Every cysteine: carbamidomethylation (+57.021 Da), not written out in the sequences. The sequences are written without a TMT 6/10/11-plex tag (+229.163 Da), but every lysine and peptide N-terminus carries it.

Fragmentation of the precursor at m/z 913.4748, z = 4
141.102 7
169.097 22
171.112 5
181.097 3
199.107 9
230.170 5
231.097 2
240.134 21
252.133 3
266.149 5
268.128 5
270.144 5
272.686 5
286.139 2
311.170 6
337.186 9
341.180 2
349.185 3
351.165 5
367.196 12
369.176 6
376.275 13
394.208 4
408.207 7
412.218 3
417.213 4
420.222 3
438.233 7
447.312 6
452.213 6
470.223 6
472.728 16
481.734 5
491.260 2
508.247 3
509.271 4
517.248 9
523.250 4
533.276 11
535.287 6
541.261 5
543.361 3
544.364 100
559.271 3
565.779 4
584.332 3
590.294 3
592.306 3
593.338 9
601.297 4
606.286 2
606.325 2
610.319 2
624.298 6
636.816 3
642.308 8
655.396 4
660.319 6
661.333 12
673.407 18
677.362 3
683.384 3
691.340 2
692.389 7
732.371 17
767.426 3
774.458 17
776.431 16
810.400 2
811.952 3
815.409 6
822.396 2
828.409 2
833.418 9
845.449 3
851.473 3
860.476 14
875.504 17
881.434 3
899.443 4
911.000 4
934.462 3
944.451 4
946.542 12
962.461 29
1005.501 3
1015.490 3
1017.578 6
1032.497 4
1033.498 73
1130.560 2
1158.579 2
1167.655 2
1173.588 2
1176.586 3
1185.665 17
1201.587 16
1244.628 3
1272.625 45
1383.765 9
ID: STDGAATEAPAAPTSTTATPAPAPTPAAATTEPAK
Match probability: 99%
PTMs: only the fixed ones; Elemental formula: C151[13C]8H258N38[15N]2O57; Mass error: -0.8 ppm; Share of listed intensity explained: 82%; Bond coverage: 24 of 34; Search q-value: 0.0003; Species: Chaetomium thermophilum
Fragment ions: 544.364 y3, 1033.498 b9, 1272.625 b12, 962.461 b8, 169.097 int. AP, 240.134 int. APA, 673.407 y4, 774.458 y5, 875.504 y6, 732.371 b6, 1185.665 y10, 1201.587 b11, 776.431 y14++, 860.476 y16++, 376.275 y1, 946.542 y7, 661.333 b5, 367.196 int. TPAP, 533.276 b3, 593.338 y10++, 199.107 int. PT, 337.186 int. PAAP, 1383.765 y12, 833.418 b7, 141.102 int. AP-CO, 438.233 int. PAAPT, 692.389 y12++, 311.170 int. APAA, 1017.578 y8, 535.287 int. PAPAPT, 369.176 int. EAPA, 447.312 y2, 815.409 b7-H2O, 171.112 int. PT-CO, 272.686 y3++, 268.128 int. PTS-H2O, 270.144 int. APT, 266.149 int. PAP, 230.170 whole tag, 655.396 y4-H2O, 911.000 y17++, 944.451 b8-H2O, 509.271 int. PTPAAA, 181.097 int. PT-H2O, 590.294 b4, 811.952 y15++, 1015.490 b9-H2O, 559.271 int. PTSTTA, 767.426 y14-H2O++, 1005.501 a9, 683.384 y12-H2O++, 851.473 y16-H2O++, 252.133 int. APT-H2O, 412.218 int. PAAAT, 584.332 y10-H2O++, 934.462 a8, 1244.628 a12, 1167.655 y10-H2O, 1130.560 b10, 286.139 int. PTS, 1173.588 a11, 341.180 int. AAPT, 231.097 int. TE

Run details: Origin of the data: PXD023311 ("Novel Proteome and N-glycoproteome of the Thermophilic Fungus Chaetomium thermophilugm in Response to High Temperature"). Derived from Thermochaetoides thermophila. Experimental condition: strain: CGMCC 3.17990; material: mycelium; medium: CCM medium; time: 3 days growth; temperature: 30, 50 and 55 °C mixed in one TMT set; fraction: 8. Proteins were cut into peptides with trypsin. The fragmentation method was HCD, and the measurements were made on Q Exactive Plus.